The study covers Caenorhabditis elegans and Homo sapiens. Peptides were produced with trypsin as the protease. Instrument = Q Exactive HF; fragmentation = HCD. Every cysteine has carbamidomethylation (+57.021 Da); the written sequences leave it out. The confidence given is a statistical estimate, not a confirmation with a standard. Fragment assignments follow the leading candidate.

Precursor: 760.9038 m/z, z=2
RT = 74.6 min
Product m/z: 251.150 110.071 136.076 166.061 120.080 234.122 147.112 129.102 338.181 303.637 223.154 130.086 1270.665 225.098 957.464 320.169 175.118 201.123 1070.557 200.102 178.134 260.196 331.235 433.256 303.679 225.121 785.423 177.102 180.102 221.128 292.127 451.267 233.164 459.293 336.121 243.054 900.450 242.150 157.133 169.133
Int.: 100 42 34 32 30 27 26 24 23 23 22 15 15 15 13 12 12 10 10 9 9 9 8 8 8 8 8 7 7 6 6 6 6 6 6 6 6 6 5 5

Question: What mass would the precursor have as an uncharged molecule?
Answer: The m/z less the proton mass (1.00728), all multiplied by 2, is 1519.793 Da.

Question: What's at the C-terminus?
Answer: K, that is, lysine.

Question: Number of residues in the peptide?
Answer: Residues: 13.

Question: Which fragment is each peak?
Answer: {"y1 +K": 147.112, "y2 +I": 260.196, "y3 +A": 331.235, "y4 +Q": 459.293, "y6 +YY": 785.423, "y7 +D": 900.450, "y8 +G": 957.464, "y9 +L": 1070.557, "y11 +SL": 1270.665, "b2 +LH": 251.150, "b3 +S": 338.181, "b4 +L": 451.267, "y1-H2O": 129.102, "y1-NH3": 130.086, "b3-H2O": 320.169, "b4-H2O": 433.256, "a2": 223.154, "internal QA": 200.102, "internal SL": 201.123, "internal HS": 225.098, "internal YQ": 292.127, "internal GDY": 336.121, "immonium H": 110.071, "immonium Y": 136.076}

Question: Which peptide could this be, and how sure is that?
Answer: LHSLLGDYYQAIK 99%